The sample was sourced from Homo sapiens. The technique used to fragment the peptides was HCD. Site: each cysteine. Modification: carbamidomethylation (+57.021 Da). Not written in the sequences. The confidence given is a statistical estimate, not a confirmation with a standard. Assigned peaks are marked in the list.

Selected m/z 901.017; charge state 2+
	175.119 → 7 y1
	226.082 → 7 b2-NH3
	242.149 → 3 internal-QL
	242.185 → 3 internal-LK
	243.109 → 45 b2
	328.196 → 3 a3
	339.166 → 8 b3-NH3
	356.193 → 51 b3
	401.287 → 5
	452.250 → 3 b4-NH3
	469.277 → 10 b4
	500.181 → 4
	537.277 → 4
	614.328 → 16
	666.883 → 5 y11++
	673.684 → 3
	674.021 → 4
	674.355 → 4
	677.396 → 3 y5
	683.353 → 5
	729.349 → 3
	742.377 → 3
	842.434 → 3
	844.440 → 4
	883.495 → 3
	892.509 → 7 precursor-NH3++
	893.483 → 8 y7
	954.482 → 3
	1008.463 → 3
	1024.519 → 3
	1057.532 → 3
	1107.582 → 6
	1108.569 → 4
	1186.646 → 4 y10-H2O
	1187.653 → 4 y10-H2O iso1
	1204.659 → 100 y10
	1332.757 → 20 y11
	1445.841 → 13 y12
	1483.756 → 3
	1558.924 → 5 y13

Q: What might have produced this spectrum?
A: NQLLKPTLSEIELFR
Confidence in the match: almost certain, 99%

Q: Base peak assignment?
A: At m/z 1204.659 the ion is y10, which denotes the last 10 residues (PTLSEIELFR), charge 1+.